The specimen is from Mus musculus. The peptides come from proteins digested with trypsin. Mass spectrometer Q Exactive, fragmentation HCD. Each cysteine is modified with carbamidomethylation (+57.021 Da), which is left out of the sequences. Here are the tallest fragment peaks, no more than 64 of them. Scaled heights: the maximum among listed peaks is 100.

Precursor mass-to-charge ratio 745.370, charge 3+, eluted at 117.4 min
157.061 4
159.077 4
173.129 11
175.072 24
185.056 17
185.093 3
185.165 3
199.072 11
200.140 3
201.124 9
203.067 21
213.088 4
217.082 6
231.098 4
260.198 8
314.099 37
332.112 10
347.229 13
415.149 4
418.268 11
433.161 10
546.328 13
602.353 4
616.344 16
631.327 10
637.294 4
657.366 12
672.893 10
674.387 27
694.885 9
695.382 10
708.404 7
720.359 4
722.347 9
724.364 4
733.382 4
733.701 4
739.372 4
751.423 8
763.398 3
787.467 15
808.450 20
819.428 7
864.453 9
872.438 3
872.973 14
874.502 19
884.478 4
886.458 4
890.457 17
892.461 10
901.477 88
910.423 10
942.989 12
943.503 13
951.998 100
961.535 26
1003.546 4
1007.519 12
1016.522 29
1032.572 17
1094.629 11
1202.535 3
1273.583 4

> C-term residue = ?
K (lysine).

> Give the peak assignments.
159.077: int TG, 175.072: a2, 185.056: b2-H2O, 199.072: int SE-H2O, 201.124: y4-NH3 2+, 203.067: b2, 213.088: int ET-H2O, 217.082: int SE, 231.098: int ET, 260.198: y2, 314.099: b3-H2O, 332.112: b3, 347.229: y3, 415.149: b4-H2O, 418.268: y4, 433.161: b4, 546.328: y5, 637.294: b12 2+, 657.366: y6-NH3, 674.387: y6, 694.885: y13 2+, 695.382: y13 2+ M+1, 739.372: p-H2O 3+, 751.423: y14 2+, 787.467: y7, 808.450: y15 2+, 864.453: y16-NH3 2+, 872.973: y16 2+, 874.502: y8, 892.461: y17-H2O 2+, 901.477: y17 2+, 942.989: y18-H2O 2+, 951.998: y18 2+, 961.535: y9, 1007.519: y19-H2O 2+, 1016.522: y19 2+, 1032.572: y10, 1202.535: b11, 1273.583: b12

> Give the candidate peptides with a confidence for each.
DSETGENIRQ[Deamidated]AASSLQQASLK, 0.90

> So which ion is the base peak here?
The peak at m/z 951.998 is the ion y18 2+, which here means the last 18 residues (TGENIRQAASSLQQASLK), charge 2+.

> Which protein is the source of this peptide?
Stress-70 protein, mitochondrial (Hspa9, P38647), residues 626 to 646.